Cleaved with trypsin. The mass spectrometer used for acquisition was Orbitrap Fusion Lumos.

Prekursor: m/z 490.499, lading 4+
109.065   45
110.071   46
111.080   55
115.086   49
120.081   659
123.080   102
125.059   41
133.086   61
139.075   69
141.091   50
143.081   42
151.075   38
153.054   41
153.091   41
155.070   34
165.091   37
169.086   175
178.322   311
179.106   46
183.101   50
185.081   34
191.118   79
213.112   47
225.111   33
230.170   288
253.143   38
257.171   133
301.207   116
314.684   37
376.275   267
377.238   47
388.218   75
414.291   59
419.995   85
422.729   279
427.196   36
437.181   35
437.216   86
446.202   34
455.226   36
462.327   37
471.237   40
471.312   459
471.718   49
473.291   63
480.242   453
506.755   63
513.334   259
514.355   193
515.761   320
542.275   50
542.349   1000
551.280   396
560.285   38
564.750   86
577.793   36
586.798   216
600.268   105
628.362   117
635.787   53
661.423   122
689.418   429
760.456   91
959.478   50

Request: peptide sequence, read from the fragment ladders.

Precursor m/z 490.499, charge 4+, neutral mass 1957.967 Da.

y ions read from the C-terminal end; the starting point is water plus a proton (19.018):
y1 376.275: +357.257 = K(+229.16)
y2 513.334: +137.059 = H
y3 628.362: +115.028 = D
Last y ion to whole peptide (MH+): 1330.61 = a stretch that the mass alone does not identify

The b ions, taken from the N-terminus, build up from a proton (1.007):
b1 301.207: +300.200 = A with the terminal +229.16
b2 414.291: +113.084 = L/I
b3 471.312: +57.021 = G
b4 542.349: +71.037 = A
b5 689.418: +147.069 = F
b6 760.456: +71.038 = A

Across the two ladders, b 760.456 to the complement of y 628.362: 571.16 = a stretch that the mass alone does not identify

Partial sequence: (tmt)-ALGAFA[gap 571.16]DHK(tmt). L = Leu or Ile.

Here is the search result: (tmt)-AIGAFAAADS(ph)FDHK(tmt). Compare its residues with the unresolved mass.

- AADS(ph)F: calculated 571.168, observed 571.16
The peptide's calculated mass is 1957.970 Da.

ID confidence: 0.99
Ion assignments:
b4	542.349
Imm-F	120.081
b3	471.312
y6-98(2+)	480.242
b5	689.418
y8-98(2+)	551.280
y7-98(2+)	515.761
tag ion	230.170
y5-98(2+)	422.729
y1	376.275
y2	513.334
y9-98(2+)	586.798
a4	514.355
y2(2+)	257.171
a5	661.423
y3	628.362
b1	301.207
y8(2+)	600.268
b6	760.456
y7(2+)	564.750
y4(2+)	388.218
b2	414.291
y9(2+)	635.787
y6-98	959.478
y5(2+)	471.718
AA-28 internal	115.086
Imm-H	110.071
AA internal	143.081
y3(2+)	314.684